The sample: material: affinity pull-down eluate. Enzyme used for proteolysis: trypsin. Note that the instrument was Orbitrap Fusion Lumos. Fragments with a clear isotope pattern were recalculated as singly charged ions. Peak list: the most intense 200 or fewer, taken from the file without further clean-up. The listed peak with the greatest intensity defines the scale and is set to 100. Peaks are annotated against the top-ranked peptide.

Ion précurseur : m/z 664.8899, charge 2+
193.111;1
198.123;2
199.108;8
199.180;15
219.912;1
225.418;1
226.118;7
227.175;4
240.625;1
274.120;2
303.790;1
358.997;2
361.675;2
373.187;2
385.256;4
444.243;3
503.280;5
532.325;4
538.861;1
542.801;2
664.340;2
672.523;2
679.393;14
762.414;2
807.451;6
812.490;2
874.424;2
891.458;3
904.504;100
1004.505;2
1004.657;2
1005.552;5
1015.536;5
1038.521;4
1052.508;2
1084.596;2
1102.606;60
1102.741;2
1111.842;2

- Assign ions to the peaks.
  y(3) = 385.256, y(4) = 532.325, y(5) = 679.393, y(6) = 807.451, y(7) = 904.504, y(8) = 1005.552, y(8)++ = 503.280, y(9) = 1102.606, b(2) = 227.175, y(7)-NH3++ = 444.243, y(9)-H2O = 1084.596, y(9)-H2O++ = 542.801, a(2) = 199.180, int(PQ-CO) = 198.123, int(PT) = 199.108, int(PQ) = 226.118, int(PQF) = 373.187

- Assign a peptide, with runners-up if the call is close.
  LIPTPQFFPLR - confident

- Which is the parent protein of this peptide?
  Nucleolar complex protein 2 (NOC2, P39744), residues 485 to 495.

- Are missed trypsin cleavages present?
  No missed sites.

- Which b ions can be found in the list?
  b2.

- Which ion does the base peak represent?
  Assignment for m/z 904.504: y(7), i.e. the last 7 residues (PQFFPLR), charge 1+.